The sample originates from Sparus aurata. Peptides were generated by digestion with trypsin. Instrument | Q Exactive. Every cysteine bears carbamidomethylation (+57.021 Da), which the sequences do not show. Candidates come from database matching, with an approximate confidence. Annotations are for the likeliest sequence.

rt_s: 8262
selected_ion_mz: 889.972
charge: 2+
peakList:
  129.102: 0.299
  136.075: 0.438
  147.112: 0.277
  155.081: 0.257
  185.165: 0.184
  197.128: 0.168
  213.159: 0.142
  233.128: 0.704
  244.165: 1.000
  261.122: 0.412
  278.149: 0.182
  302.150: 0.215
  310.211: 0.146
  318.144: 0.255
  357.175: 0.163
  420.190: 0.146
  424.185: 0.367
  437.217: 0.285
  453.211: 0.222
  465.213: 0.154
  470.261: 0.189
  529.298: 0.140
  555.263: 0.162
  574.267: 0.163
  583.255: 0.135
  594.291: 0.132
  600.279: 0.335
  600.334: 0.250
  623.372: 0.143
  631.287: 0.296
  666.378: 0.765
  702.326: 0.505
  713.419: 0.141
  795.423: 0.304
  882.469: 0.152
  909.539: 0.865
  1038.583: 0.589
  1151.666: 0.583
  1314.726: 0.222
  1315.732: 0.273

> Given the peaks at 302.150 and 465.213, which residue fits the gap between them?
The gap is 163.063, which matches tyrosine (Y), residue mass 163.063.

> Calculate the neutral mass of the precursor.
1777.929 Da, where the mass equals 2 times (m/z − 1.00728).

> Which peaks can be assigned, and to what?
244.165 y_2
909.539 y_9
1038.583 y_10
1151.666 y_11
136.075 immonium Y
424.185 int. PYY
129.102 y_1-H2O
437.217 a_4
147.112 y_1
1315.732 y_12 isotope
318.144 int. GPY
600.334 y_6
1314.726 y_12
302.150 b_3
357.175 int. AGLD
465.213 b_4
310.211 int. PVI
713.419 y_7
529.298 y_5

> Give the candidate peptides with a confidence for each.
FGPYYIEPVIAGLDPK, 99%